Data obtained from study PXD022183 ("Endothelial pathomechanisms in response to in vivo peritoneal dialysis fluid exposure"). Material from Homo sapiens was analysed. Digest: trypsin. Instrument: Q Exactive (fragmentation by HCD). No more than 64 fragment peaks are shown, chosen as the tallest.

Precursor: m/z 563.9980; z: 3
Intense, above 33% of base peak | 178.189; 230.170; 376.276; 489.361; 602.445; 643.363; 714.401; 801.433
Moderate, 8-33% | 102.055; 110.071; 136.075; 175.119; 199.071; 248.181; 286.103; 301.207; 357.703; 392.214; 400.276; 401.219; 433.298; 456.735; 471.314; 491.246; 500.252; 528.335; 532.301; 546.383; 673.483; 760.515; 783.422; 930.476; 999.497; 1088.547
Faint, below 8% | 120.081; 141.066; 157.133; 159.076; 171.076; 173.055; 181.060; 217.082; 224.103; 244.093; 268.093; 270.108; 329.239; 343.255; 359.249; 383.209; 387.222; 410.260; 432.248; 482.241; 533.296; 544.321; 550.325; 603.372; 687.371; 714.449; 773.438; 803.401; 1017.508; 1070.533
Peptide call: [TMT6plex]-AVAGDASESALLK[TMT6plex] (almost certain)
Formula: C68[13C]8H130N16[15N]2O24
Theoretical neutral mass: 1688.9714 Da
Intensity explained: 69%
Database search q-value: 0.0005
Protein match: Sodium/potassium-transporting ATPase subunit alpha-1 (ATP1A1, P05023)
Taxon: Homo sapiens
Order not shown by the fragments: none
Annotated peaks: 376.276 is y(1), 489.361 is y(2), 602.445 is y(3), 673.483 is y(4), 760.515 is y(5), 301.207 is b(1), 400.276 is b(2), 471.314 is b(3), 528.335 is b(4), 643.363 is b(5), 714.401 is b(6), 801.433 is b(7), 930.476 is b(8), 1017.508 is b(9), 1088.547 is b(10), 359.249 is y(1)-NH3, 783.422 is b(7)-H2O, 999.497 is b(9)-H2O, 1070.533 is b(10)-H2O, 773.438 is a(7), 141.066 is int AS-H2O, 159.076 is int AS, 173.055 is int GD, 199.071 is int SE-H2O, 217.082 is int SE, 244.093 is int AGD, 102.055 is immonium E, 230.170 is intact tag